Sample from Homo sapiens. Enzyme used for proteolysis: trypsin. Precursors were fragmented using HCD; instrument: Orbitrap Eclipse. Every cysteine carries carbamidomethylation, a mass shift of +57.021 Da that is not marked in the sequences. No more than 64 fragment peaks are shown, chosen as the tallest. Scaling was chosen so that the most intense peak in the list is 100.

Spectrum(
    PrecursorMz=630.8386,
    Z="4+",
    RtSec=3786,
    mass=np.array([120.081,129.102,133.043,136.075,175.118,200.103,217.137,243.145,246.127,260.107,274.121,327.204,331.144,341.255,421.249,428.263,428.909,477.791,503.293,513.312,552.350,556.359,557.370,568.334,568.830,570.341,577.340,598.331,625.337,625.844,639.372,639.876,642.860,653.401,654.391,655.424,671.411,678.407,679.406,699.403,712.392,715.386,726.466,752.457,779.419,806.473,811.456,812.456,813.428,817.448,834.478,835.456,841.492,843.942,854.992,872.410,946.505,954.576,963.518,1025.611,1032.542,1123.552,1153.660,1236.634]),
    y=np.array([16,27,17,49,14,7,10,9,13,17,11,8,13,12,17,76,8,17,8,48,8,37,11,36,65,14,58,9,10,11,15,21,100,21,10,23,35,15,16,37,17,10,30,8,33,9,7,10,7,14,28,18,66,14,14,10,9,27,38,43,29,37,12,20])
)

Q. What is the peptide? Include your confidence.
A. KLVQTTYECLMQAIDAVKPGVR [99%]

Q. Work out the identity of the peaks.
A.
imm C(cam) 133.04
imm Y 136.08
y1 175.12
int QA 200.10
int CL-28 246.13
int MQ 260.11
int CL 274.12
b6-18(2+) 327.20
int MQA 331.14
b3 341.26
y8(2+) 421.25
y4 428.26
y12(3+) 428.91
y9(2+) 477.79
y10(2+) 513.31
b5-18 552.35
y5 556.36
y11-18(2+) 568.33
y11-17(2+) 568.83
y11(2+) 577.34
y12(2+) 642.86
b6-18 653.40
b6-17 654.39
y6 655.42
b6 671.41
y13(2+) 699.40
y7 726.47
y14(2+) 779.42
b7-17 817.45
b7 834.48
y8 841.49
y15(2+) 843.94
y9 954.58
b8 963.52
y10 1025.61
b9 1123.55
b10 1236.63

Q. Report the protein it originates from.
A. Methionine aminopeptidase 1 (METAP1, P53582), residues 247 to 268.

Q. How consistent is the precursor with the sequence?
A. The calculated m/z comes out at 630.8383, for an error of +0.5 ppm.

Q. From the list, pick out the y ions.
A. y1, y4, y5, y6, y7, y8, y9, y10, y11, y12, y13, y14 and y15.

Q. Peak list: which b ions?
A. b3, b6, b7, b8, b9 and b10.